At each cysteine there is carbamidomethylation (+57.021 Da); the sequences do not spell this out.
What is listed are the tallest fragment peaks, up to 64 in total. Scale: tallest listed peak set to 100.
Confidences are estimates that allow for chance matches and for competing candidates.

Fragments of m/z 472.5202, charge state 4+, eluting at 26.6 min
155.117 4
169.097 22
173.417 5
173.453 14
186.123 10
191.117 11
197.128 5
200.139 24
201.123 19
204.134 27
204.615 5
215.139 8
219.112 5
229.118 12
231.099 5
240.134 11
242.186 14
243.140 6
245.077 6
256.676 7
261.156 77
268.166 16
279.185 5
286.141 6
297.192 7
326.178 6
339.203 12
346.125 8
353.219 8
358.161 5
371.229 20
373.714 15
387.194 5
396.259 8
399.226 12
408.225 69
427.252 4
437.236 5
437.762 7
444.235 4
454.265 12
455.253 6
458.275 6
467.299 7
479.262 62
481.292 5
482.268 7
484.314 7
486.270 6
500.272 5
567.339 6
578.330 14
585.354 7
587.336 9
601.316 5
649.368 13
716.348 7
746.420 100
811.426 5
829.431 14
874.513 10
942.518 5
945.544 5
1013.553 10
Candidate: LKELTEDLAKPAVAFGGK
Match probability: 0.50
Other possibilities: LKELTEDIAKPAVAFGGK (0.50)
Leucine and isoleucine cannot be told apart here.
Neutral mass: 1886.052 Da
Matched peaks for the first candidate: 204.134: y2, 261.156: y3, 408.225: y4, 204.615: y4^2+, 479.262: y5, 240.134: y5^2+, 578.330: y6, 649.368: y7, 746.420: y8, 373.714: y8^2+, 874.513: y9, 437.762: y9^2+, 945.544: y10, 587.336: y12^2+, 242.186: b2, 371.229: b3, 484.314: b4, 829.431: b7, 942.518: b8, 1013.553: b9, 186.123: y2-H2O, 353.219: b3-H2O, 811.426: b7-H2O, 169.097: internal-PA, 191.117: internal-AF-CO, 197.128: internal-LT-H2O, 200.139: internal-AK, 201.123: internal-DL-CO, 215.139: internal-LT, 219.112: internal-AF, 229.118: internal-DL, 231.099: internal-TE, 245.077: internal-ED, 268.166: internal-PAV, 297.192: internal-AKP, 339.203: internal-PAVA, 346.125: internal-TED, 358.161: internal-EDL, 396.259: internal-KPAV, 486.270: internal-PAVAF

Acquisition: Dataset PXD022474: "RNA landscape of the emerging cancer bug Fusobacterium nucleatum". Sample source (organism): Fusobacterium nucleatum subsp. nucleatum ATCC 23726. Sample details: strain: ATCC 23726. The proteins were cleaved with trypsin. Fragment spectra were generated by HCD and measured on Orbitrap Fusion.